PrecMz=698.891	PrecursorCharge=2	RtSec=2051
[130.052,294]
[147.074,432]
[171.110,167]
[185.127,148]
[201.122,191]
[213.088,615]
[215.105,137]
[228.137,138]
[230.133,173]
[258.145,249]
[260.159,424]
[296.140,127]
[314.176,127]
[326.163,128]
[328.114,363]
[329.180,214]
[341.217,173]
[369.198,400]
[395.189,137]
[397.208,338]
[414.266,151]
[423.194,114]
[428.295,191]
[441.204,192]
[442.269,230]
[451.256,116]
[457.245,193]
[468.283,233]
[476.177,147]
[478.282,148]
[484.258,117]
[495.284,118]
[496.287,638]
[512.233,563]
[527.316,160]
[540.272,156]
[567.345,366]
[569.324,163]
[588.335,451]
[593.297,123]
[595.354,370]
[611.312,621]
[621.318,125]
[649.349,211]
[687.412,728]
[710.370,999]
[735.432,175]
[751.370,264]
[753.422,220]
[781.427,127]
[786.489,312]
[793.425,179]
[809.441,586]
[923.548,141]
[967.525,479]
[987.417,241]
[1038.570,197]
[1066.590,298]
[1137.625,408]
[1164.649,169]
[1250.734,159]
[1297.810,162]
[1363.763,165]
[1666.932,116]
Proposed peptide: VDPDLAVVTGVAIQ (confident)
PTMs: none; Share of listed intensity explained: 62%; Source protein: Heat shock 70 kDa protein 13 (HSPA13, P48723); Residues: 430-443; Protein's organism: Homo sapiens; Neutral mass: 1395.767 Da; Order taken from the database: V1-D2, P3-L5, T9-G10
Assignments: 130.052 y1-NH3; 147.074 y1; 185.127 internal LA; 201.122 internal VT; 213.088 internal DP; 215.105 b2; 228.137 internal GVA; 258.145 internal VTG; 260.159 y2; 314.176 y3-NH3; 328.114 internal DPD; 329.180 internal TGVA; 341.217 internal GVAI; 397.208 internal PDLA; 441.204 internal DPDL; 496.287 internal PDLAV; 540.272 b5; 588.335 y6; 593.297 b6-H2O; 595.354 internal PDLAVV; 611.312 b6; 687.412 y7; 710.370 b7; 786.489 y8; 809.441 b8; 967.525 b10; 1066.590 b11; 1137.625 b12; 1164.649 y12-H2O; 1250.734 b13

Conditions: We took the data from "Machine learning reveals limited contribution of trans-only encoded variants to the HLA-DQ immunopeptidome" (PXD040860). Organism(s): Homo sapiens. Sample details: run type: fraction series; strain: IHW09075; material: HLA-homozygous B lymphoblastoid cells; medium: RPMI with 15% fetal bovine serum and sodium pyruvate; extract: HLA-DQ-bound peptides (SPVL3 antibody affinity eluate); fraction: RP-HPLC fraction 23. The peptides went into the measurement without being digested by a protease. The mass spectrometer used for acquisition was TripleTOF 5600.